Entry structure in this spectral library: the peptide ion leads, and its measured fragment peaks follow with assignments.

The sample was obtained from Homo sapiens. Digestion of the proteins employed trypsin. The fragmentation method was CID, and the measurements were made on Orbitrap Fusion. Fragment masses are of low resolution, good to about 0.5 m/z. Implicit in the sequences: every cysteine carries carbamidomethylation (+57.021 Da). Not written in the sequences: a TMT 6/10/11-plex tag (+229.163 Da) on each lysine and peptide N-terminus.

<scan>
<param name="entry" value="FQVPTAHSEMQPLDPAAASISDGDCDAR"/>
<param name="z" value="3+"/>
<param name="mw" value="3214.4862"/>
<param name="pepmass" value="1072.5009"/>
<MZ>521.11 571.62 604.75 613.92 679.44 687.82 693.30 743.43 808.40 813.89 834.47 840.22 848.37 857.19 873.48 877.66 878.59 882.57 892.73 895.35 896.31 897.19 905.29 906.14 907.07 943.07 975.08 990.23 994.35 1008.51 1010.48 1025.76 1032.59 1039.72 1040.55 1041.38 1051.69 1063.27 1095.53 1096.32 1097.37 1115.79 1152.17 1154.84 1157.40 1166.43 1169.76 1174.18 1188.85 1237.50 1262.22 1292.19 1300.61 1307.49 1348.56 1357.70 1405.64 1406.59 1407.55 1485.92 1520.67 1730.79 1731.86 1810.80</MZ>
<y>3 3 10 7 10 6 8 52 3 4 3 4 5 3 8 3 9 3 3 9 3 9 4 100 9 21 13 8 6 4 6 12 3 5 12 4 7 6 9 7 3 3 6 5 3 11 5 14 3 4 9 3 3 4 6 6 48 14 5 15 6 19 9 7</y>
<assignment>"y4" "" "" "b9²⁺" "b10²⁺" "" "y6" "b11²⁺" "" "" "" "" "" "" "b6" "" "" "" "" "y8" "y8+i" "b14-H2O²⁺" "" "b14²⁺" "" "" "" "" "" "y9" "b7" "b17²⁺" "" "" "" "" "" "" "y10" "" "" "" "b20-H2O²⁺" "" "" "y11" "" "" "" "y12" "b22²⁺" "" "" "" "" "b10" "y14" "y14+i" "" "b26²⁺ or b11" "y15" "y17" "y17+i" "b14"</assignment>
</scan>
Confidence: very strong, 99%

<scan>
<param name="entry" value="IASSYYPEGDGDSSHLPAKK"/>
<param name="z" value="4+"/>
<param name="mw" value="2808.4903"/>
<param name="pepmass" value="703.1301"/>
<MZ>376.13 399.15 442.77 451.39 500.05 500.66 507.23 507.99 508.86 557.43 560.28 561.26 570.30 571.38 576.62 589.41 620.54 627.07 632.84 633.63 637.60 663.61 667.95 671.13 681.29 685.49 687.39 688.21 693.60 694.44 720.84 733.46 734.27 743.54 749.60 751.46 752.41 758.38 787.58 797.87 807.27 835.74 836.69 884.26 884.92 885.64 886.60 890.15 891.16 898.37 900.30 901.57 902.61 914.51 915.50 916.52 931.27 939.74 948.66 949.60 951.68 955.09 1247.61 1312.56</MZ>
<y>5 5 4 42 17 3 3 5 3 13 3 3 3 6 6 5 7 13 100 8 3 9 3 7 4 8 9 4 3 5 3 4 3 3 13 29 9 3 3 3 10 17 3 4 5 5 4 3 3 4 8 3 3 35 16 6 3 7 49 16 3 12 4 3</y>
<assignment>"" "" "" "y4²⁺" "y10³⁺" "" "" "" "" "y12³⁺" "" "" "b4-H2O" "" "" "" "" "y14-H2O³⁺ or y14-NH3³⁺" "y14³⁺" "" "" "y8²⁺" "" "" "" "b11²⁺" "y15³⁺" "" "" "" "" "" "" "" "y10²⁺" "b5" "b5+i" "" "y3-NH3" "" "y11²⁺" "y12²⁺" "" "" "" "" "" "" "" "b15²⁺" "y13²⁺" "y4" "" "b6" "b6+i" "" "" "" "y14²⁺" "" "" "b16²⁺" "" "b10"</assignment>
</scan>
Confidence: very strong, 99%

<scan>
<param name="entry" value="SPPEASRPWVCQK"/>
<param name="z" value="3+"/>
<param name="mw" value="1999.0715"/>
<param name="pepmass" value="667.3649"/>
<MZ>230.16 289.17 313.22 317.21 318.31 376.26 459.66 473.36 477.85 504.37 523.85 529.54 562.13 563.21 597.41 601.91 634.79 635.54 636.95 640.34 641.31 642.91 645.29 646.47 647.24 649.50 651.15 652.12 653.13 655.31 657.63 658.62 659.41 661.41 662.68 681.19 711.47 712.83 748.87 755.98 763.52 794.11 795.02 815.34 822.91 831.67 833.69 834.42 842.68 843.47 886.21 887.02 906.63 912.80 913.72 921.81 922.68 923.59 924.43 937.45 938.40 1046.56 1047.54 1177.70</MZ>
<y>17 7 2 25 2 5 3 2 16 4 8 5 20 3 3 2 4 56 11 17 6 4 5 7 3 5 5 3 3 3 5 15 5 15 3 39 3 7 5 4 9 13 5 3 3 3 5 5 100 16 14 8 3 5 7 31 59 24 5 6 3 16 8 3</y>
<assignment>"" "a1" "" "b1" "" "y1" "" "" "b7²⁺" "y2" "" "" "y12³⁺" "" "" "y7²⁺" "" "" "" "b4" "b4+i" "" "y8²⁺" "" "" "" "" "" "" "" "" "" "" "precursor-H2O³⁺" "" "y9²⁺" "b5" "" "b11²⁺" "" "y4" "y11²⁺" "" "" "" "" "" "" "y12²⁺" "" "" "" "" "" "" "" "" "" "" "" "" "y6" "y6+i" ""</assignment>
</scan>
Confidence: very strong, 99%

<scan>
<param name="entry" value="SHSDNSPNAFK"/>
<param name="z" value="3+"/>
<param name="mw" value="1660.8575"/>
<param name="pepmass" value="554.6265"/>
<MZ>212.04 230.20 283.12 328.67 376.27 377.24 385.32 394.70 398.82 402.60 403.38 404.27 411.22 414.48 415.18 420.36 429.35 446.72 455.50 468.83 477.91 504.46 511.88 519.06 520.89 522.37 523.35 524.28 526.23 529.59 533.36 534.90 537.73 539.47 541.46 543.14 545.48 546.33 548.74 549.46 561.65 570.43 594.41 595.48 601.30 604.41 621.37 630.25 635.35 643.84 644.89 653.21 656.36 708.45 752.44 753.67 754.62 770.40 805.50 806.50 839.47 840.49 857.44 858.43</MZ>
<y>11 6 4 7 51 6 15 15 17 5 100 6 5 4 8 32 50 9 10 10 6 12 4 5 8 29 55 16 13 4 9 41 7 5 4 46 23 4 41 7 12 61 31 5 5 9 5 7 5 22 6 6 5 10 9 10 9 8 33 6 10 5 48 18</y>
<assignment>"" "" "" "b4²⁺" "y1" "y1+i" "" "" "" "" "y5²⁺" "" "" "" "" "b6-H2O²⁺" "b6²⁺" "y6²⁺" "" "b7-H2O²⁺" "b7²⁺" "" "" "" "" "" "y2" "y2+i" "b8-NH3²⁺ or b8-H2O²⁺" "" "" "b8²⁺" "" "" "b3" "" "" "" "precursor-H2O³⁺" "" "" "b9²⁺" "y3" "y3+i" "" "" "" "" "" "b10²⁺" "" "" "b4" "y4" "" "" "" "b5" "y5" "y5+i" "" "" "b6" "b6+i"</assignment>
</scan>
Confidence: very strong, 99%

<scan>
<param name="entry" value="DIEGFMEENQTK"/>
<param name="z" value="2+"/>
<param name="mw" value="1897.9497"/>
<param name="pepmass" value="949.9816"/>
<MZ>345.22 376.31 587.42 588.42 618.32 644.35 719.58 720.28 739.99 763.44 791.39 794.09 800.51 807.35 808.00 821.24 823.71 824.42 844.41 848.44 866.54 869.68 872.40 873.29 876.06 889.09 896.90 904.56 910.71 914.75 917.84 918.63 921.58 922.32 923.11 924.11 928.34 929.21 931.59 932.61 933.40 937.42 938.46 941.01 1008.47 1027.72 1051.47 1082.21 1083.30 1084.07 1086.97 1108.54 1114.92 1180.59 1182.06 1195.67 1224.92 1235.78 1294.59 1312.83 1441.66 1554.82 1741.87 1743.88</MZ>
<y>9 15 24 13 23 20 25 8 9 14 20 15 12 14 25 12 55 10 14 22 9 8 10 9 12 9 16 8 15 11 20 17 9 17 14 8 100 27 17 23 9 9 9 39 8 8 32 32 18 15 10 17 10 13 9 11 11 16 10 41 13 12 13 11</y>
<assignment>"b1" "y1" "b3 or y3-H2O" "" "" "b4" "" "" "" "a5" "b5" "" "" "" "" "" "" "" "" "y5" "" "" "" "" "" "" "" "b6-H2O" "" "" "" "" "" "b6" "" "" "" "" "" "" "" "" "" "precursor-H2O²⁺" "" "" "b7" "" "" "" "" "y7" "" "b8" "" "" "" "" "b9" "y9" "y10" "y11" "" ""</assignment>
</scan>
Confidence: very strong, 99%